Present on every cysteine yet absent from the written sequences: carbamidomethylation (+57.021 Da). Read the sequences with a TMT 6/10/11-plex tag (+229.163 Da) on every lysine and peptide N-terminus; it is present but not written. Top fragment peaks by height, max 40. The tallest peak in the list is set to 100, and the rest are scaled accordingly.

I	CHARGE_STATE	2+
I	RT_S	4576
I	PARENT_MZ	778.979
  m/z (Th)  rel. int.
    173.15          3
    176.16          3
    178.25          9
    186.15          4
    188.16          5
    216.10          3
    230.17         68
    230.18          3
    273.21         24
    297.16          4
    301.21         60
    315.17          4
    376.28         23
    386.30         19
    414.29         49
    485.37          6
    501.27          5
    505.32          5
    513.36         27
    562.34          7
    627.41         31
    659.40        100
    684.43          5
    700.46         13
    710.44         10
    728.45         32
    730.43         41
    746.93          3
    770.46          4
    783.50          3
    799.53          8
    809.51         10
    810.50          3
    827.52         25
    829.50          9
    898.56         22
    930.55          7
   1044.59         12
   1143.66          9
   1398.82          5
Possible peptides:
1. AIVNTVAPGEK (0.99)
Modified residues: only the fixed ones; Formula: C64[13C]8H123N15[15N]2O20; Theoretical neutral mass: 1555.9339 Da; Intensity explained: 93%; Backbone bonds with an ion: 10 of 10; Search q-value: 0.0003; From protein: Alanine--glyoxylate transaminase (Dhaf_4850, B8G0A9); Location: 70-80; Peptide ends: one end was not made by the enzyme
Fragment assignments:
y4	659.40
intact tag	230.17
b1	301.21
b2	414.29
y5	730.43
b5	728.45
b4	627.41
b3	513.36
b6	827.52
a1	273.21
y1	376.28
b7	898.56
a2	386.30
a5	700.46
y8	1044.59
b5-H2O	710.44
b6-H2O	809.51
y6	829.50
y9	1143.66
a6	799.53
y7	930.55
y3	562.34
a3	485.37
y2	505.32
int. VNT	315.17
int. VNT-H2O	297.16
parent-NH3^2	770.46
int. NT	216.10
b6-NH3	810.50

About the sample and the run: In terms of species, the sample is from Desulfitobacterium hafniense DCB-2. Recorded for this sample: strain: DCB-2; material: cells; extract: OFF-Gel peptide fraction; fraction: 07. The proteins were cleaved with trypsin. For these measurements the instrument was Orbitrap Fusion Lumos and fragmentation was done by HCD.